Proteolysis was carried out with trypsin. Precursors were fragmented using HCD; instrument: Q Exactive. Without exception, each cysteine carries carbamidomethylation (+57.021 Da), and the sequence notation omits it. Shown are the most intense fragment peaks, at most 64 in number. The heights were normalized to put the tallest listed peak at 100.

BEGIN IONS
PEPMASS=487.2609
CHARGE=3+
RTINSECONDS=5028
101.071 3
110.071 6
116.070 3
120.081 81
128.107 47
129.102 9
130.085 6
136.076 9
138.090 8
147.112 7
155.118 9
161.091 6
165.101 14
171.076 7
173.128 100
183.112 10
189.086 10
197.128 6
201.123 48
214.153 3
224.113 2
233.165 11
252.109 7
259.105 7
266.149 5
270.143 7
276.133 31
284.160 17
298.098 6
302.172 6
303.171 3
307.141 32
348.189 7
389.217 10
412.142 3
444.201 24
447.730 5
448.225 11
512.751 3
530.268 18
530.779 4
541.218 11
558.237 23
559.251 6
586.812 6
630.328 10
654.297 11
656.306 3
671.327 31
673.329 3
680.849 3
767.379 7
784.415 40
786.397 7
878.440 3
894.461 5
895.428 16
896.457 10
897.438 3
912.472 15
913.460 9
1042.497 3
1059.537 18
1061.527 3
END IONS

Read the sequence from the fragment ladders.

Precursor: m/z 487.2609; charge: 3+; neutral mass: 1458.761 Da.

The y series is read from the C-terminus and starts from water plus a proton (19.018):
y1 147.112: +128.094 = K
y2 307.141: +160.029 = C(+57.02)
y3 444.201: +137.060 = H
y4 558.237: +114.036 = N
y5 671.327: +113.090 = L/I
y6 784.415: +113.088 = L/I
y7 912.472: +128.057 = Q
y8 1059.537: +147.065 = F
Delta (MH+ - last y): 400.23 = a gap of unknown composition

Sequence with mass gaps: (400.23 Da)FQLLNHCK. Each L may be isoleucine.

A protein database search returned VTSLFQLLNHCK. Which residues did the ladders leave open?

VTSL weighs 400.232, for the gap of 400.23.
The peptide's calculated mass is 1458.765 Da.

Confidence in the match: 0.99
Annotation: a2 173.128, imm(F) 120.081, b2 201.123, y6 784.415, y2 307.141, int(FQ) 276.133, y5 671.327, y3 444.201, y4 558.237, y8 1059.537, y8^2+ 530.268, int(TSL-H2O) 284.160, y7-NH3 895.428, y7 912.472, y4-NH3 541.218, y5-NH3 654.297, y7-NH3^2+ 448.225, int(LFQ) 389.217, y10^2+ 630.328, b2-H2O 183.112, int(TS) 189.086, y1-H2O 129.102, int(TS-H2O) 171.076, int(NH) 252.109, y1 147.112, y6-NH3 767.379, int(SLF) 348.189, b3-H2O 270.143, imm(H) 110.071, y9^2+ 586.812, int(HC) 298.098, int(TSL) 302.172, int(TS-CO) 161.091, y1-NH3 130.085, y8-NH3 1042.497, imm(Q) 101.071, y11^2+ 680.849, int(NH-CO) 224.113